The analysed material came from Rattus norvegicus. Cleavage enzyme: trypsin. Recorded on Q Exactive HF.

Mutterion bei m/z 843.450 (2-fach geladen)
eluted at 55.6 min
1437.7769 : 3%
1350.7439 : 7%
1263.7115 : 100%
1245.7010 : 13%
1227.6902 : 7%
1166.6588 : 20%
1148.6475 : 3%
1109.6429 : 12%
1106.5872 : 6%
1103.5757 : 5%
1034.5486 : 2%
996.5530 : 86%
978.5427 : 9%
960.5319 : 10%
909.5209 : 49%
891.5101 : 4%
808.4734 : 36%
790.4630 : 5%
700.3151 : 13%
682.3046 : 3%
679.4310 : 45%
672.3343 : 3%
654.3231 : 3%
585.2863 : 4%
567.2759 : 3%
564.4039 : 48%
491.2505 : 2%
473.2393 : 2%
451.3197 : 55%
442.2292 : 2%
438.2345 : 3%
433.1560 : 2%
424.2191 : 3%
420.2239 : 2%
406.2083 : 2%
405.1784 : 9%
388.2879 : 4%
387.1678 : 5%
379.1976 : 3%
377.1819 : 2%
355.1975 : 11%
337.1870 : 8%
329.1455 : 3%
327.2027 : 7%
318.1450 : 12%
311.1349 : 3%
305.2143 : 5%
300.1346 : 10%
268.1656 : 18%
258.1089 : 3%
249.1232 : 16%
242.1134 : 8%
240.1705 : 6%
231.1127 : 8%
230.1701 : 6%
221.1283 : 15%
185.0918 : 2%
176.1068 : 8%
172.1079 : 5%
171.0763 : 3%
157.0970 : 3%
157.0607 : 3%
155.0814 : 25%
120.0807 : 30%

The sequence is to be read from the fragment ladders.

Neutral mass 1684.885 Da (precursor m/z 843.450, 2+).

y ladder as read from the C-terminus, with water plus a proton (19.018) as the base:
y1 451.3197: +432.3019 = K(+304.21)
y2 564.4039: +113.0842 = L/I
y3 679.4310: +115.0271 = D
y4 808.4734: +129.0424 = E
y5 909.5209: +101.0475 = T
y6 996.5530: +87.0321 = S
y7 1109.6429: +113.0899 = L/I
y8 1166.6588: +57.0159 = G
y9 1263.7115: +97.0527 = P
y10 1350.7439: +87.0324 = S
y11 1437.7769: +87.0330 = S
MH+ exceeds the last y ion by 248.12, corresponding to possibly F + T (order not shown)

Partial sequence: (248.12 Da)SSPGLSTEDLK[TMTpro]. Leu and Ile weigh the same, so both are written L.

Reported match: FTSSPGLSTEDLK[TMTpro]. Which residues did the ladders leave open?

Gap 248.12 -> FT (248.116)
Peptide mass: 1684.884 Da (calculated).

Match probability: 99%
Fragment annotation:
m/z 451.3197: y1
m/z 564.4039: y2
m/z 679.4310: y3
m/z 808.4734: y4
m/z 909.5209: y5
m/z 996.5530: y6
m/z 1109.6429: y7
m/z 1166.6588: y8
m/z 1263.7115: y9
m/z 1350.7439: y10
m/z 1437.7769: y11
m/z 249.1232: b2
m/z 790.4630: y4-H2O
m/z 891.5101: y5-H2O
m/z 978.5427: y6-H2O
m/z 1148.6475: y8-H2O
m/z 1245.7010: y9-H2O
m/z 231.1127: b2-H2O
m/z 318.1450: b3-H2O
m/z 405.1784: b4-H2O
m/z 672.3343: b7-H2O
m/z 221.1283: a2
m/z 155.0814: int. PG
m/z 157.0970: int. SP-CO
m/z 185.0918: int. SP
m/z 242.1134: int. SPG
m/z 268.1656: int. PGL
m/z 329.1455: int. SSPG
m/z 355.1975: int. SPGL
m/z 433.1560: int. STED
m/z 585.2863: int. PGLSTE
m/z 120.0807: imm F
m/z 305.2143: intact tag